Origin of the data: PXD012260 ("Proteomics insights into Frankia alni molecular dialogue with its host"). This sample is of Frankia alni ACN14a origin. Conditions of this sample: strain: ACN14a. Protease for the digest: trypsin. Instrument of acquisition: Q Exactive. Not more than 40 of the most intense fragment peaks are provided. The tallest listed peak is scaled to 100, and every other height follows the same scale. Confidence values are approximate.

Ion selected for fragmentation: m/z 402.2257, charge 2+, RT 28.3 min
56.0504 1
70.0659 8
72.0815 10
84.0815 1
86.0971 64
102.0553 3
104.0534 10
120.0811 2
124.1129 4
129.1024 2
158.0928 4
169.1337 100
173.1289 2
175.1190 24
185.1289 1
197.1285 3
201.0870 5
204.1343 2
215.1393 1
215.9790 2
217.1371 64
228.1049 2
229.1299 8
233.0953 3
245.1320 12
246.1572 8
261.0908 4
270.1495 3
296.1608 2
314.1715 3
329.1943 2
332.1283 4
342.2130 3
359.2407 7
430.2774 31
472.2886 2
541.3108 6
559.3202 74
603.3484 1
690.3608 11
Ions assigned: 559.3202 is y5 | 86.0971 is immonium L/I | 217.1371 is a2 | 430.2774 is y4 | 175.1190 is y1 | 245.1320 is b2 | 690.3608 is y6 | 104.0534 is immonium M | 229.1299 is y2-17 | 246.1572 is y2 | 359.2407 is y3 | 541.3108 is y5-18 | 201.0870 is internal EA | 261.0908 is internal ME | 332.1283 is internal MEA | 158.0928 is y1-17 | 233.0953 is internal ME-28 | 314.1715 is internal EAI | 102.0553 is immonium E | 342.2130 is y3-17 | 296.1608 is internal EAI-18 | 185.1289 is internal AI
Peptide: LMEAIAR (prob. 70%); LMEALAR (prob. 30%)
I/L variants: identical fragment masses.
Observed mass: 802.437 Da